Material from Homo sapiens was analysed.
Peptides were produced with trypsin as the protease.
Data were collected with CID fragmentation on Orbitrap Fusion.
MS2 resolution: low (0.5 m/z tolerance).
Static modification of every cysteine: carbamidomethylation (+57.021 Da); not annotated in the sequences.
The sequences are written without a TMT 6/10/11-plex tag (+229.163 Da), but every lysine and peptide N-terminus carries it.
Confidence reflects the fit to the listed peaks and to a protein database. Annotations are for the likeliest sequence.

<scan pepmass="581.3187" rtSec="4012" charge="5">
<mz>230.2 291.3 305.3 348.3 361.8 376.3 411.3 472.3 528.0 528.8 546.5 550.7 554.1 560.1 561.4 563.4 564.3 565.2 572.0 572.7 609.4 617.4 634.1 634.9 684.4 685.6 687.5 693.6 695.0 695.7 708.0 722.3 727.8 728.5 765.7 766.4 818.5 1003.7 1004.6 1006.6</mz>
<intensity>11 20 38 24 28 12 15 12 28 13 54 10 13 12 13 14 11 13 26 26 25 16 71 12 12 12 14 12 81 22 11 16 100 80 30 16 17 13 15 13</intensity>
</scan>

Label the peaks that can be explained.
376.3 → y1 +K
348.3 → y3++ +YR
528.0 → y6++ +TEE
634.1 → y8++ +PD
695.0 → y13+++
727.8 → y14+++ +V
765.7 → y15+++ +L
472.3 → b2 +NQ
609.4 → b3 +H
305.3 → b3++
722.3 → b4 +L
361.8 → b4++
411.3 → b5++ +V
546.5 → b10+++

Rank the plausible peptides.
1. NQHLVSQQKDPDTEEYRK (99%)

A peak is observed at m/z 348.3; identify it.
Assignment for m/z 348.3: y3++, i.e. the last 3 residues (YRK), charge 2+.

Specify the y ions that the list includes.
y1, y3, y6, y8, y13, y14 and y15.

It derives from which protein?
Nucleoprotein TPR (TPR, P12270), residues 1339 to 1356.

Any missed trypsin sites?
2; cleavage was missed after K9 and R17.